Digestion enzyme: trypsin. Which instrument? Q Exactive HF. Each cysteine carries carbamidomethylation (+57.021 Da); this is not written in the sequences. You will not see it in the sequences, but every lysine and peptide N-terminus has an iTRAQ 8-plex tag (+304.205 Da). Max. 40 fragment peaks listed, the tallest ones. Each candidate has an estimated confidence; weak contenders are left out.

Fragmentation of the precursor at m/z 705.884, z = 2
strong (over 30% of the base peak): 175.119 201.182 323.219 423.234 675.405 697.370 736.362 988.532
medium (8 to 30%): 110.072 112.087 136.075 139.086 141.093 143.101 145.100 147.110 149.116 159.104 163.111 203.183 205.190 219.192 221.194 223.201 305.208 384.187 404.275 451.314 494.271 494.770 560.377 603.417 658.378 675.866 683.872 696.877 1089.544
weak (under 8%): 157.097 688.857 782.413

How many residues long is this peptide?
It has 9 residues.

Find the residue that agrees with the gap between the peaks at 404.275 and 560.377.
Spacing 156.102 -> arginine (R), residue mass 156.101.

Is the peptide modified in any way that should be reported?
No.

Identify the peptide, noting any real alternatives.
* VRDPTDFTR - high, 90%

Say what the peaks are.
736.362 (y6) | 675.405 (b3) | 423.234 (y3) | 175.119 (y1) | 697.370 (precursor-17(2+)) | 988.532 (b6) | 658.378 (b3-17) | 494.770 (b6(2+)) | 404.275 (b1) | 696.877 (precursor-18(2+)) | 112.087 (imm R-17) | 560.377 (b2)

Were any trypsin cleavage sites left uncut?
1, located after R2.

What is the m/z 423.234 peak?
m/z 423.234 is due to y3, that is, the last 3 residues (FTR), charge 1+.